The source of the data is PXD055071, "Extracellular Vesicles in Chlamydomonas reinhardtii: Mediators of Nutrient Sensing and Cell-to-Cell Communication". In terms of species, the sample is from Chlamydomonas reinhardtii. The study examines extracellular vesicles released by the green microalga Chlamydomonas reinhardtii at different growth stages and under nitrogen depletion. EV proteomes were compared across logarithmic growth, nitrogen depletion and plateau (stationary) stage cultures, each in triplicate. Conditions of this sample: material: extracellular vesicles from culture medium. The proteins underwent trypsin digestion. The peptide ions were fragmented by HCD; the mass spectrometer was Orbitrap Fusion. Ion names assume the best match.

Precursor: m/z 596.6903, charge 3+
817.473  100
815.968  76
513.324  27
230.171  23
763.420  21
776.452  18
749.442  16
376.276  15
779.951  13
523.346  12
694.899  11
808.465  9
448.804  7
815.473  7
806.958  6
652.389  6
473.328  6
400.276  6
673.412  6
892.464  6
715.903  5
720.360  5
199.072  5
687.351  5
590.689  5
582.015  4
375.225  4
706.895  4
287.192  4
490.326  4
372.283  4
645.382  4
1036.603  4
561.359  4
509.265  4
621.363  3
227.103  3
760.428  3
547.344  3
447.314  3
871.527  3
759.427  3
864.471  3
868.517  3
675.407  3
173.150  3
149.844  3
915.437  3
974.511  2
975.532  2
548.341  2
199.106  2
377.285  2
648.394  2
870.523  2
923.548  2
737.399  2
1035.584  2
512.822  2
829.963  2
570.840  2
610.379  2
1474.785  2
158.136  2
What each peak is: 376.28 y1 | 448.80 y3²⁺ | 513.32 y4²⁺ | 570.84 y5²⁺ | 621.36 y6²⁺ | 694.90 y7²⁺ | 287.19 b1 | 400.28 b2 | 547.34 b3 | 648.39 b4 | 763.42 b5 | 892.46 b6 | 706.90 b8²⁺ | 372.28 a2 | 864.47 a6 | 590.69 parent-H2O³⁺ | 230.17 tag ion
Putative peptide: [TMT6plex]-GIFTDEYK[TMT6plex]K[TMT6plex], probability 0.99
Modifications: a TMT 6/10/11-plex tag on the N-terminus, a TMT 6/10/11-plex tag on K8 and a TMT 6/10/11-plex tag on K9 | Molecular formula: C75[13C]12H137N14[15N]3O22 | Precursor error: +3.0 ppm | Share of listed intensity explained: 28% | Cleavages seen: 7 of 8 | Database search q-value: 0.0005 | Protein: Uncharacterized protein (CHLRE_06g262850v5, A8HX77) | Location: 31-39 | Taxon: Chlamydomonas reinhardtii | Measured neutral mass: 1787.049 Da | Order not fixed by the main ion series: Y7-K8